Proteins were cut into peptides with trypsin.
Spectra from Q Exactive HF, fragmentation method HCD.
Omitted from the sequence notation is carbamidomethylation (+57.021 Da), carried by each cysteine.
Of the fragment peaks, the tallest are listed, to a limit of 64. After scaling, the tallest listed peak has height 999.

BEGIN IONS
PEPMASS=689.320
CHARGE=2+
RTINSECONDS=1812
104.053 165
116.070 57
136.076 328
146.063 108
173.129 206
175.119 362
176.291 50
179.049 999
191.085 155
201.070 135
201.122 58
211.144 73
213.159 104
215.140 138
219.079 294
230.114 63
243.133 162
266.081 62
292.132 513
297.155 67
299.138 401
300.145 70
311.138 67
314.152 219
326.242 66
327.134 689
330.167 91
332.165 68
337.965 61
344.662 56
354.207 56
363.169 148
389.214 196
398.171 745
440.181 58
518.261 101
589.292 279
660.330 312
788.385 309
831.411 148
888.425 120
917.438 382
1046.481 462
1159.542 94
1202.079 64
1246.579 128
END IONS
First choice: MSIEEQAAEVDR
Chance of being right: 99%
Modifications: none
Elemental formula: C55H92N16O23S
Explained intensity: 40%
Bonds covered: 10 of 11
Stretches of unproven order: V10-D11
Matched peaks: 1046.48 y9; 917.44 y8; 175.12 y1; 660.33 y6; 788.39 y7; 219.08 b2; 589.29 y5; 314.15 b3-H2O; 389.21 y3; 104.05 immonium M; 191.09 a2; 201.07 b2-H2O; 1246.58 y11; 518.26 y4; 1159.54 y10; 330.17 int. SIE; 332.17 b3